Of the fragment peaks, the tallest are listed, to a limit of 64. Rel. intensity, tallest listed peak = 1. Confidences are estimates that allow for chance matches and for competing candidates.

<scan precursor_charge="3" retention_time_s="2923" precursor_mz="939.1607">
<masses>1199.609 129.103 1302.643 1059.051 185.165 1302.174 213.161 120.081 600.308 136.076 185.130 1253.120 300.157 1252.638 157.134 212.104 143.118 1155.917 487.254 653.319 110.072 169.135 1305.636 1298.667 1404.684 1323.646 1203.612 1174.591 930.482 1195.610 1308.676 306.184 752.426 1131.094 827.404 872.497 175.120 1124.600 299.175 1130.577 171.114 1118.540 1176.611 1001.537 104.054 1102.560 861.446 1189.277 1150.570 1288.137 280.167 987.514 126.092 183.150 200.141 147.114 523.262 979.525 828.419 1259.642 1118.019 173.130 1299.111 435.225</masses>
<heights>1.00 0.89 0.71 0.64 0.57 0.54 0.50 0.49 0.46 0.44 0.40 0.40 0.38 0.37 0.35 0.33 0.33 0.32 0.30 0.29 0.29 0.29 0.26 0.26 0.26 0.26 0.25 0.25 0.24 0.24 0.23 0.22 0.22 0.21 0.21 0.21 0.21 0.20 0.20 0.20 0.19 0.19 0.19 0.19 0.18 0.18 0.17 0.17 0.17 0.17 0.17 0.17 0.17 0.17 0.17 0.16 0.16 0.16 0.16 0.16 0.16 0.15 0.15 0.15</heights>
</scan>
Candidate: IVVDEEENLLEVIVPDDQLTNAIGR and a sodium ion in place of a proton (+21.982 Da), position not fixed by the fragments - 0.40 or none of these - 0.60
Peak annotations: 1199.61 [y11], 185.17 [a2], 213.16 [b2], 600.31 [y11^2], 1305.64 [b11], 1298.67 [y12], 1404.68 [b12], 872.50 [y8], 175.12 [y1], 299.18 [internal NAI], 1130.58 [y20^2], 1001.54 [y18^2], 1102.56 [y10], 987.51 [y9]

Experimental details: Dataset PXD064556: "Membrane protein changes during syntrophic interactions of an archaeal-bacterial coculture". Species listed for the study: Nitratidesulfovibrio vulgaris str. Hildenborough and Methanococcus maripaludis S2. Conditions of this sample: material: whole cells; medium: CCMA medium, anaerobic, 37 °C; time: stationary phase. The proteins had been digested by trypsin. The spectra come from Orbitrap Exploris 480, and fragmentation was by HCD.